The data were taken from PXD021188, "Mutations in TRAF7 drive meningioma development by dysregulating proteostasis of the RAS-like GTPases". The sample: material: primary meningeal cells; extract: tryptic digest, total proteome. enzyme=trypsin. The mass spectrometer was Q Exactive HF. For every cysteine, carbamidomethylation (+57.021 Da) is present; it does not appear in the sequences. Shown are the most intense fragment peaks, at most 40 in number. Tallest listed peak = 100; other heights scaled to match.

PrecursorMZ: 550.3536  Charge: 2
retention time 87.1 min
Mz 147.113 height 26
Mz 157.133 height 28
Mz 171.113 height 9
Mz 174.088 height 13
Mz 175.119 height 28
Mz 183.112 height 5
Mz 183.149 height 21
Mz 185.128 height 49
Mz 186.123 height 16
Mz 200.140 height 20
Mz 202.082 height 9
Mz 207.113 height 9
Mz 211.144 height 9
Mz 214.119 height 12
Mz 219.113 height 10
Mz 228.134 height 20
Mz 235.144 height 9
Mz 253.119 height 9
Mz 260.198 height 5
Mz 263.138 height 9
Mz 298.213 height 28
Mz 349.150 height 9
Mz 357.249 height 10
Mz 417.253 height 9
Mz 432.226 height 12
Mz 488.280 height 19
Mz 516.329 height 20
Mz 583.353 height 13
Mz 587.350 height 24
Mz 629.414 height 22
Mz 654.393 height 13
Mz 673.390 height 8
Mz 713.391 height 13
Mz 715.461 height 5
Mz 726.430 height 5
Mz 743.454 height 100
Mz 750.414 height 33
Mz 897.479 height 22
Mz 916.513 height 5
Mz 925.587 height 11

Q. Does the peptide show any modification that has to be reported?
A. No modifications to list.

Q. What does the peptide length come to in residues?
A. Residue count: 9.

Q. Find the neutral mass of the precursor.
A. Neutral mass: 1098.693 Da; formula: (m/z − 1.00728) × 2.

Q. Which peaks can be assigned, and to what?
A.
mz,ion
743.45,b6+
147.11,y1+
629.41,b5+
516.33,b4+
357.25,y3+
726.43,b6-NH3+
260.20,y2+
715.46,a6+

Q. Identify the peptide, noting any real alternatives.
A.
1) RFLVLNPIK (99%)